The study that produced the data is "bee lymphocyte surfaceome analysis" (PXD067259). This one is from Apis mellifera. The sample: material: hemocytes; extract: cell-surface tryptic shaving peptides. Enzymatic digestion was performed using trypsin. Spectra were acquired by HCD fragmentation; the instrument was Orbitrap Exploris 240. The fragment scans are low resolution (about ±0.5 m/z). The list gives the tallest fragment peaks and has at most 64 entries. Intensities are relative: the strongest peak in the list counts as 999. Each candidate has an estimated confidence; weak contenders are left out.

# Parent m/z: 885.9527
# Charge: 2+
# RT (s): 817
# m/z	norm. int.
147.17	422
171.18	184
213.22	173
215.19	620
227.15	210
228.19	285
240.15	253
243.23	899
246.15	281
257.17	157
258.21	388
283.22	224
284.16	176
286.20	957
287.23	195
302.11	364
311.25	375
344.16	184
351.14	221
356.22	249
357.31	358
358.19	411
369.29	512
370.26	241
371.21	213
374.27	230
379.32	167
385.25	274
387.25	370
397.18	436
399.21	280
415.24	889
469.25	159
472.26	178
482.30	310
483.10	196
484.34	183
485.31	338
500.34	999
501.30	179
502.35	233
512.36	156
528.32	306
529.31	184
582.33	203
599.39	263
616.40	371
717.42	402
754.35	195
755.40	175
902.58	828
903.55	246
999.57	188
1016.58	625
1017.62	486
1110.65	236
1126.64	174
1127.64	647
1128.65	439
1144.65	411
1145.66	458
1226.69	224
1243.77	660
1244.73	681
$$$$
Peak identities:
- y1 +K, 147.17
- y2 +V, 246.15
- y3 +Q, 374.27
- y4 +Q, 502.35
- y5 +N, 616.40
- y6 +T, 717.42
- y8 +GQ, 902.58
- y9 +N, 1016.58
- y10 +Q, 1144.65
- y11 +V, 1243.77
- b2 +LE, 243.23
- b3 +N(deam), 358.19
- b4 +G, 415.24
- b5 +I, 528.32
- b7 +VQ, 755.40
- y2-H2O, 228.19
- y3-H2O, 356.22
- y9-NH3, 999.57
- y10-H2O, 1126.64
- y11-NH3, 1226.69
- b4-H2O, 397.18
- a2, 215.19
- a4, 387.25
- a6 or y5-NH3, 599.39
- y8 iso1, 903.55
- y9 iso1, 1017.62
Putative peptide: LEN(deam)GIVQNGQTNQQVK, high
Molecular formula: C73H123N23O28
Precursor mass error: +0.0 ppm
Share of listed intensity explained: 47%
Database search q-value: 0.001